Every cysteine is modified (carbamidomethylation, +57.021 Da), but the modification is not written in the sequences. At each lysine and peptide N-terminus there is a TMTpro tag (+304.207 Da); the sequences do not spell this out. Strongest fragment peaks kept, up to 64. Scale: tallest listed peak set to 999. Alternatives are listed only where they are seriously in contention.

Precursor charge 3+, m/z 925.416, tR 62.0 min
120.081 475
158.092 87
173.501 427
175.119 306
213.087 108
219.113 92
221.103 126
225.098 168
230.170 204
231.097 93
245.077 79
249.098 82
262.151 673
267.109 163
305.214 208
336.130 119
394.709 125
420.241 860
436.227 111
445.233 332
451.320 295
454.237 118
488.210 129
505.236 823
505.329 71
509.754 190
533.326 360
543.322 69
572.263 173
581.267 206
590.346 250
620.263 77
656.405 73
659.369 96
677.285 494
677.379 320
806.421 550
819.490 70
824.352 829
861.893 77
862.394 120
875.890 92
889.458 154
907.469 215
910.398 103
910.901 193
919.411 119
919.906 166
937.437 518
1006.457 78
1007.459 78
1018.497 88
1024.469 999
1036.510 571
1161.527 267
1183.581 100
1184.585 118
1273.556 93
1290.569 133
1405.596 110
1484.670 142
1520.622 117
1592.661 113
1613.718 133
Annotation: 120.081 [imm. F] | 158.092 [y1-NH3] | 175.119 [y1] | 213.087 [int ET-H2O] | 219.113 [int FA] | 225.098 [int HS] | 231.097 [int ET] | 245.077 [int DE] | 249.098 [int EH-H2O] | 262.151 [y2] | 267.109 [int EH] | 305.214 [cleaved tag] | 420.241 [b1] | 488.210 [y4-NH3] | 505.236 [y4] | 505.329 [a2] | 533.326 [b2] | 572.263 [y10-H2O^2+] | 581.267 [y10^2+] | 590.346 [b3] | 620.263 [y5] | 659.369 [b4-H2O] | 677.285 [y6] | 677.379 [b4] | 806.421 [b5] | 824.352 [y7] | 875.890 [b13^2+] | 889.458 [b6-H2O] | 907.469 [b6] | 910.398 [b14-H2O^2+] | 910.901 [b14-H2O^2+ isotope] | 919.411 [b14^2+] | 919.906 [b14^2+ isotope] | 937.437 [y8] | 1006.457 [y9-H2O] | 1007.459 [y9-H2O isotope] | 1018.497 [b7-H2O] | 1024.469 [y9] | 1036.510 [b7] | 1161.527 [y10] | 1183.581 [b8] | 1184.585 [b8 isotope] | 1290.569 [y11] | 1405.596 [y12] | 1484.670 [b11] | 1520.622 [y13] | 1613.718 [b12]
Possible peptides:
1) DLGSETEFADDEHSIFGDNESR, 99%
PTMs: only the fixed ones
Theoretical neutral mass: 2773.2276 Da
Neutral mass: 2773.226 Da

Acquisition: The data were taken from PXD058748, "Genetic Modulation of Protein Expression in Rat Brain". Origin (species): Rattus norvegicus. Peptides were generated by digestion with trypsin. Mass spectrometer: Orbitrap Fusion. Fragmentation method: HCD.